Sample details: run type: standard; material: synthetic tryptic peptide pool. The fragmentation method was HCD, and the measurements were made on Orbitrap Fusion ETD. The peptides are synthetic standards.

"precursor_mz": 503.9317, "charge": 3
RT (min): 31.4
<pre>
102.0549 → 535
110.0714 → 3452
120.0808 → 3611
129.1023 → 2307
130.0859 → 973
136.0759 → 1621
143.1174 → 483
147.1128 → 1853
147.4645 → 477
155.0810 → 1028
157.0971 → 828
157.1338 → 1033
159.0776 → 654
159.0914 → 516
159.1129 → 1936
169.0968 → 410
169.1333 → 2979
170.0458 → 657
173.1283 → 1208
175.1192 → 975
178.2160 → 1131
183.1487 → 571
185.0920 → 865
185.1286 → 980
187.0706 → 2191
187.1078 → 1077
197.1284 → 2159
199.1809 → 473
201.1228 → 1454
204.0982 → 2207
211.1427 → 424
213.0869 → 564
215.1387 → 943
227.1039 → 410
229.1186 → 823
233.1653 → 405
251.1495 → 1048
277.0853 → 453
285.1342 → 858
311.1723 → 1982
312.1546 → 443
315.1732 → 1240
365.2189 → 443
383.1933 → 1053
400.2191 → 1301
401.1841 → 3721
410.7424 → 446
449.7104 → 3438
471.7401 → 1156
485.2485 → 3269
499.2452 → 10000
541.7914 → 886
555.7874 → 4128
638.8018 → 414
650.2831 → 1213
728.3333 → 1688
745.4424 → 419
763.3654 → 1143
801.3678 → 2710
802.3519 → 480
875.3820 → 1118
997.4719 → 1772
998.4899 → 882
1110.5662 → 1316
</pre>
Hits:
- HSSHPSPAPVLPVNA: probable, 90%
PTMs: none
Error: -0.2 ppm
Cleavage: one end was not made by the enzyme
Order taken from the database: H1-A8, P12-V13, N14-A15
Interpreted peaks: [(110.0714, "immonium H"), (187.0706, "y2-NH3"), (204.0982, "y2"), (311.1723, "PVN internal"), (365.2189, "PAPV internal"), (383.1933, "y4-NH3"), (400.2191, "y4"), (401.1841, "b8 2+"), (449.7104, "b9 2+"), (499.2452, "b10 2+"), (555.7874, "b11 2+"), (801.3678, "b8"), (997.4719, "b10"), (998.4899, "b10 isotope"), (1110.5662, "b11")]